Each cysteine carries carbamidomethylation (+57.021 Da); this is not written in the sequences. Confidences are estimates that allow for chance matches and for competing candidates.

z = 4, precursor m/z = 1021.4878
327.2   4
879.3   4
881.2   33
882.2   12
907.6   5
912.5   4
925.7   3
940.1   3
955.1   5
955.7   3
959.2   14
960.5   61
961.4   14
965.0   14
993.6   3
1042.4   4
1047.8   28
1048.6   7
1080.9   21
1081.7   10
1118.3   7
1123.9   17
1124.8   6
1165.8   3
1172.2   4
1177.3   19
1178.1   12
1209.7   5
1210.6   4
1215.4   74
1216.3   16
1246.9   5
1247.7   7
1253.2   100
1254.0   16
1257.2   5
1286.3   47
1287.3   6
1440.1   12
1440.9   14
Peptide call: NLVINCEVFDPQEHENIN[Deamidated]GVPPHLGHPFHWGGHER (very low, 30%)
Explained peaks: 327.2 b3; 881.2 y15++; 959.2 y17++; 960.5 y25+++; 1047.8 y27+++; 1080.9 y28+++; 1123.9 y29+++; 1177.3 y30+++ or b30+++; 1215.4 y31+++; 1253.2 y32+++; 1286.3 y33+++; 1440.1 y25++

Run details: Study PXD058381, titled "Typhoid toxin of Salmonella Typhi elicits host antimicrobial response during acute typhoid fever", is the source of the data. The analysed material came from Homo sapiens. Experimental condition: material: blood plasma, immunodepleted of 14 abundant proteins. Enzymatic digestion was performed using trypsin. Note that the data were acquired on LTQ Orbitrap Elite with CID fragmentation. Expect fragment mass errors of up to 0.5 m/z.